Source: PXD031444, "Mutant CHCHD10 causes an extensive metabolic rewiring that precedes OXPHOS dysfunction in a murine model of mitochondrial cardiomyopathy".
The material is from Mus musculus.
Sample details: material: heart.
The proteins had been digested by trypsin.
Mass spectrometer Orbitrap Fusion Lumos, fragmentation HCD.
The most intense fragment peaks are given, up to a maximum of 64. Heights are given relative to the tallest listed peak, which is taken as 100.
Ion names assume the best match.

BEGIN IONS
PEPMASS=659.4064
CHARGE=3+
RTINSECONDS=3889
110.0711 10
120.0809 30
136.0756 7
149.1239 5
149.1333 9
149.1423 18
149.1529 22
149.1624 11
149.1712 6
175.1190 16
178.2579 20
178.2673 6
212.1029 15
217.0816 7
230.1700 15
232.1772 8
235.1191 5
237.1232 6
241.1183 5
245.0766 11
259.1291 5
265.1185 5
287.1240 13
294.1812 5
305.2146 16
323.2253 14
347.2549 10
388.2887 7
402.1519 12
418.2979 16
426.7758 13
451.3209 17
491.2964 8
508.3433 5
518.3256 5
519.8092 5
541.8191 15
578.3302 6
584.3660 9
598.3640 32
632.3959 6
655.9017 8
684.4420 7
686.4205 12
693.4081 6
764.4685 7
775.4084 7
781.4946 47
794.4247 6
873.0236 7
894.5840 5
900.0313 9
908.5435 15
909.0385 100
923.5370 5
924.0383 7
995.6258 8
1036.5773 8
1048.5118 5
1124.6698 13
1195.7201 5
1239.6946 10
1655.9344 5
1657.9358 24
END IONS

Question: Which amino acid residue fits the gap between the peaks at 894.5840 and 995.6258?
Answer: Between the peaks lies a gap of 101.0418, matching threonine (T), for which the residue mass is 101.0477.

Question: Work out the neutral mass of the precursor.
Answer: 1975.197 Da, calculated as (m/z − 1.00728) × 3.

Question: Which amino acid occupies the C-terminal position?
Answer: Arginine (R)

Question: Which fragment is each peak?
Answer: 175.1190 -> y1 | 294.1812 -> internal PPV | 305.2146 -> cleaved tag | 426.7758 -> b2²⁺ | 491.2964 -> b3²⁺ | 541.8191 -> b4²⁺ | 598.3640 -> b5²⁺ | 684.4420 -> y6 | 764.4685 -> y7-NH3 | 781.4946 -> y7 | 894.5840 -> y8 | 995.6258 -> y9 | 1124.6698 -> y10 | 1195.7201 -> b5 | 1239.6946 -> y11

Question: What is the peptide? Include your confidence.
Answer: {"[+304.2071]-K[+304.2071]DETIPPVSLLR": "99%"}

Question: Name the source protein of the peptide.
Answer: Acyl-coenzyme A thioesterase 2, mitochondrial (Acot2, Q9QYR9), residues 309 to 320.

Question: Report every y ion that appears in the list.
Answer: y1, y6, y7, y8, y9, y10 and y11.